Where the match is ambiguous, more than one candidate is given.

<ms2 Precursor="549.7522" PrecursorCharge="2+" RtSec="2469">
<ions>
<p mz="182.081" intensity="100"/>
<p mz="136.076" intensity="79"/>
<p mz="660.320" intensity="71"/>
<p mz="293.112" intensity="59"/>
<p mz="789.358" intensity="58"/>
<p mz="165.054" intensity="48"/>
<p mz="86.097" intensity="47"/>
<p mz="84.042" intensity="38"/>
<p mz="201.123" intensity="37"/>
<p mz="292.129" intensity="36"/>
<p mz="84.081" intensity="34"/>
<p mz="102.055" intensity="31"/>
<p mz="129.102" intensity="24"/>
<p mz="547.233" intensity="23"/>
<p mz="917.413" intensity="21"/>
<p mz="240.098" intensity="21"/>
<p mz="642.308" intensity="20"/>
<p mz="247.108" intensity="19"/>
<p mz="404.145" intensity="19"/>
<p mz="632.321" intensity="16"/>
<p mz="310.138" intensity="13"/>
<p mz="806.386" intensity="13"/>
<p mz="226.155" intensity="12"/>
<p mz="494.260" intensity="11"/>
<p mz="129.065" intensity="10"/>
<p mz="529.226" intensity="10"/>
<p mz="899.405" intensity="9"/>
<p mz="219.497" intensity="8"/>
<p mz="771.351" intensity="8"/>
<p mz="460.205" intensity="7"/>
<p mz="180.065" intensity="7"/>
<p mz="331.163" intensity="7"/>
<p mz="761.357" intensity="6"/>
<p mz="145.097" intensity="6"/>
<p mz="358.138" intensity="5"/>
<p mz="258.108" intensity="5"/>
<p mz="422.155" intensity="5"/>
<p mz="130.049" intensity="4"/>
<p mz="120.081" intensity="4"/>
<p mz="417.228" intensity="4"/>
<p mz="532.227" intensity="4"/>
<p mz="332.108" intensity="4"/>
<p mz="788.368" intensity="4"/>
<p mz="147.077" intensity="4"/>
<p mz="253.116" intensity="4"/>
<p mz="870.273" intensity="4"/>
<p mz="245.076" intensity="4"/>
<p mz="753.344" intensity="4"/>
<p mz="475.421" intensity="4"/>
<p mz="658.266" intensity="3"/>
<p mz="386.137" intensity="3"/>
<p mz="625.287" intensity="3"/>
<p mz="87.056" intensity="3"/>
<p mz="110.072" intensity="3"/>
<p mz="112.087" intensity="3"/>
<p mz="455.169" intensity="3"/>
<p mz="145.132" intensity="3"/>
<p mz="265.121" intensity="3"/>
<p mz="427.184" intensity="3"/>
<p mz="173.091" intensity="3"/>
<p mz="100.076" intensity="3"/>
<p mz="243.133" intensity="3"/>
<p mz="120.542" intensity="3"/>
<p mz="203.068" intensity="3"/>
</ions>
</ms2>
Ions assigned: {"imm(K-NH3)": 84.081, "imm(L/I)": 86.097, "imm(E)": 102.055, "imm(Y)": 136.076, "y1": 182.081, "SL internal": 201.123, "SD internal": 203.068, "EQ-H2O internal": 240.098, "LE internal": 243.133, "DE internal": 245.076, "EQ internal": 258.108, "b5-H2O++": 265.121, "y2-H2O": 292.129, "y2-NH3": 293.112, "y2": 310.138, "b3": 331.163, "SDE internal": 332.108, "y3-NH3": 422.155, "b4": 460.205, "b5-H2O": 529.226, "b5": 547.233, "a6": 632.321, "b6-H2O": 642.308, "b6": 660.320, "b7-H2O": 771.351, "b7": 789.358, "b8-H2O": 899.405, "b8": 917.413}
Best match: KSDESLEQY
How sure: very high
Not ruled out: none found
Modified residues: none
Chemical formula: C46H71N11O20
Precursor error: +2.0 ppm
Neutral mass: 1097.490 Da
Residues the ladder does not order: K1-D3

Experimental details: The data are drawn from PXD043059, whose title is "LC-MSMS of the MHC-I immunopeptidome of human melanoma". Sample: Homo sapiens. Protease treatment was omitted before the peptides were measured. Data were collected on orbitrap.